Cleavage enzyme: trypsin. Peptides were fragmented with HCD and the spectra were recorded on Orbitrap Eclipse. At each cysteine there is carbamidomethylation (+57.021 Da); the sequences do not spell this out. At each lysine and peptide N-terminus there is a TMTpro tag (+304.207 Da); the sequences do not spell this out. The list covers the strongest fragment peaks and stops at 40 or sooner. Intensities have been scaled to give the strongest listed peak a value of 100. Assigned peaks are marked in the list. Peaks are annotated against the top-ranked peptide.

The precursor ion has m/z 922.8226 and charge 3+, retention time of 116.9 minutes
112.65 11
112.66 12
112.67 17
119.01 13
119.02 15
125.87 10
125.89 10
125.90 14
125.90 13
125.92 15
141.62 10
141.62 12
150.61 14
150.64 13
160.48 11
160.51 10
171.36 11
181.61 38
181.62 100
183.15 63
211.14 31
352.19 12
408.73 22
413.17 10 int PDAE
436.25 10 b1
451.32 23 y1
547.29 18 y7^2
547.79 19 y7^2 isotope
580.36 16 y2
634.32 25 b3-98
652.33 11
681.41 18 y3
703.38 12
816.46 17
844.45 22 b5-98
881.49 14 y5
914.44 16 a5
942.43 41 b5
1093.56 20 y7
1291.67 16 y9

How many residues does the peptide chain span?
It has 19 residues.

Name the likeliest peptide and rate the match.
MES(+79.97)PIPILPLPTPDAETEK
How sure: 99%

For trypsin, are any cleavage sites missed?
The peptide contains none.